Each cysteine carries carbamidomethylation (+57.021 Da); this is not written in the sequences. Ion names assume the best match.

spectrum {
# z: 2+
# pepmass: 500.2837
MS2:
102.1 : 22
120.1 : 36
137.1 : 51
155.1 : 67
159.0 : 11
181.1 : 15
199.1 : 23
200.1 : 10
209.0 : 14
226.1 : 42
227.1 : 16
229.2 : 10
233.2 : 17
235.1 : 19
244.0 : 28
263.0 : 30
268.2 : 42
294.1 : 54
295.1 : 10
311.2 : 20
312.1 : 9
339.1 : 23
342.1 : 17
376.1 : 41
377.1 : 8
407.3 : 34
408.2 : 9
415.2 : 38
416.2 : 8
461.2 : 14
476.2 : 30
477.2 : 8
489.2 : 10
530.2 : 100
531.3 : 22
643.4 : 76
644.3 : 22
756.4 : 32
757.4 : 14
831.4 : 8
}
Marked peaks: 155.1 y1 | 268.2 y2 | 415.2 y3 | 530.2 y4 | 643.4 y5 | 756.4 y6 | 244.0 b2 | 137.1 y1-H2O | 226.1 b2-H2O | 339.1 b3-H2O | 102.1 a1 | 120.1 imm(F) | 416.2 y3 13C | 531.3 y4 13C | 644.3 y5 13C | 757.4 y6 13C
Call: ENLLDFIK(+8.01)
Reliability: 0.99
Mods: a heavy SILAC label on K8; Molecular formula: C40[13C]6H74N8[15N]2O14; Monoisotopic mass: 998.5528 Da; Share of listed intensity explained: 59%; Protein: Protein disulfide-isomerase (P4HB, P07237); Residues: 223-230; Species: Homo sapiens

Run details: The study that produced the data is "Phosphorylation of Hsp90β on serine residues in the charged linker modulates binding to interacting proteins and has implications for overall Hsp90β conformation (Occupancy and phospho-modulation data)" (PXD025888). Taxonomy: Homo sapiens. Data acquired on Orbitrap Fusion. Fragment m/z values are accurate only to about 0.5.